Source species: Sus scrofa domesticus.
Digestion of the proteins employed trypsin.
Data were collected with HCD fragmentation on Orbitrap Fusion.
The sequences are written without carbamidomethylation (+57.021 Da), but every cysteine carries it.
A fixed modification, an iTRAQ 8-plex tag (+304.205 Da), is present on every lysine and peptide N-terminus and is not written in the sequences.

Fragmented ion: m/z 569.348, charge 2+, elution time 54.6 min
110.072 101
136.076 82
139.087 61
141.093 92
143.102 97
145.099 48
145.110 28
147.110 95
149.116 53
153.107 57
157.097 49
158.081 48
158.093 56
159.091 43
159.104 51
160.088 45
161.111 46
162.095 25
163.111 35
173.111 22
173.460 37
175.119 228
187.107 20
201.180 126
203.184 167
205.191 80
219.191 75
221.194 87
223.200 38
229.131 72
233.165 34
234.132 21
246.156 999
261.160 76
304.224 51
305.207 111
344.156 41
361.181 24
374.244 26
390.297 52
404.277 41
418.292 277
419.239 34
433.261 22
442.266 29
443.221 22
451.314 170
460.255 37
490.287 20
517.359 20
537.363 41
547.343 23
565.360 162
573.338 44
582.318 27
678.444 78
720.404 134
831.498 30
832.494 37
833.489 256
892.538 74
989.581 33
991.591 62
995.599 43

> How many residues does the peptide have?
The peptide is 7 residues long.

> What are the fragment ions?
{"246.156": "y2", "418.292": "b1", "175.119": "y1", "565.360": "b2", "720.404": "y6", "678.444": "b3", "261.160": "int FI", "892.538": "b5", "229.131": "y2-NH3", "158.093": "y1-NH3", "390.297": "a1", "573.338": "y5", "344.156": "y3-NH3", "537.363": "a2", "460.255": "y4", "233.165": "int FI-CO", "361.181": "y3", "443.221": "y4-NH3"}

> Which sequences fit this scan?
LFIVDAR
P(correct): 0.99

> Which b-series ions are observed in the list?
b1, b2, b3 and b5.

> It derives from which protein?
NSFL1 cofactor p47 (NSFL1C, A0A4X1SK81), residues 325 to 331.

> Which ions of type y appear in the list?
y1, y2, y3, y4, y5 and y6.

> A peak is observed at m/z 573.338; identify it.
m/z 573.338, ion y5, the last 5 residues (IVDAR), charge 1+.